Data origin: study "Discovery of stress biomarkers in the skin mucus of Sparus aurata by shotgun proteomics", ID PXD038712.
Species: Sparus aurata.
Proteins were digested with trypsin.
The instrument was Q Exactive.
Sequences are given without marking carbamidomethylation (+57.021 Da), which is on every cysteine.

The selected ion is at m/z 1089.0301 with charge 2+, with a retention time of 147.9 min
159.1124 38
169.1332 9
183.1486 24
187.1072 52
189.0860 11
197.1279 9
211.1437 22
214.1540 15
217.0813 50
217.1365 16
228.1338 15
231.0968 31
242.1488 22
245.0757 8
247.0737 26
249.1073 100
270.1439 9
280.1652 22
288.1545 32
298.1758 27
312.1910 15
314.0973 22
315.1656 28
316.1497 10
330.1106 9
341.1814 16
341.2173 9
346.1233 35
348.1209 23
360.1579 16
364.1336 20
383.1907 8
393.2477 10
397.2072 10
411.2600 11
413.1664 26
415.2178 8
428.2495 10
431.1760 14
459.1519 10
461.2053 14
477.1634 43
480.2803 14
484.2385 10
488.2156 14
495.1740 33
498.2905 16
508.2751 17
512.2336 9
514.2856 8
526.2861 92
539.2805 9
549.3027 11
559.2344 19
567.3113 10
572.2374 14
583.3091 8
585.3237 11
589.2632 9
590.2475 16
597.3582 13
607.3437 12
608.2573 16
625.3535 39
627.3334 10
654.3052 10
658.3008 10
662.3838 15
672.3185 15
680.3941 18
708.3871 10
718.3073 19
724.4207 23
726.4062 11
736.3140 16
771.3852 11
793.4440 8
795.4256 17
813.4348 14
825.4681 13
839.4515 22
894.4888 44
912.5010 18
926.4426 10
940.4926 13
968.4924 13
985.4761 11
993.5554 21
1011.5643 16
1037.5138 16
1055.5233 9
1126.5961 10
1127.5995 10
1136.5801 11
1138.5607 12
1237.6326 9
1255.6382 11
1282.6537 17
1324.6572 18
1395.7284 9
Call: SVTPLSLDVVDESVQIMDTE, probability 99%
Mods: none
Calculated mass: 2176.0457 Da
Precursor error: -0.0 ppm
Protein: Proteasome subunit beta (PSMB10, A0A671VLI8)
Protein's organism: Sparus aurata
Peak labels: 249.1073 y2, 364.1336 y3, 495.1740 y4, 608.2573 y5, 736.3140 y6, 187.1072 b2, 288.1545 b3, 498.2905 b5, 585.3237 b6, 813.4348 b8, 912.5010 b9, 1011.5643 b10, 1126.5961 b11, 1255.6382 b12, 231.0968 y2-H2O, 346.1233 y3-H2O, 477.1634 y4-H2O, 590.2475 y5-H2O, 718.3073 y6-H2O, 270.1439 b3-H2O, 480.2803 b5-H2O, 567.3113 b6-H2O, 680.3941 b7-H2O, 795.4256 b8-H2O, 894.4888 b9-H2O, 993.5554 b10-H2O, 1237.6326 b12-H2O, 1324.6572 b13-H2O, 159.1124 a2, 280.1652 int. VTP-H2O, 298.1758 int. VTP, 312.1910 int. TPL, 315.1656 int. SVQ, 316.1497 int. SLD, 330.1106 int. MDT-H2O, 341.2173 int. VQI, 348.1209 int. MDT, 360.1579 int. IMD, 411.2600 int. VTPL, 415.2178 int. SLDV, 428.2495 int. SVQI, 431.1760 int. VDES, 461.2053 int. IMDT, 488.2156 int. QIMD, 526.2861 int. PLSLD, 625.3535 int. PLSLDV, 1127.5995 b11 isotope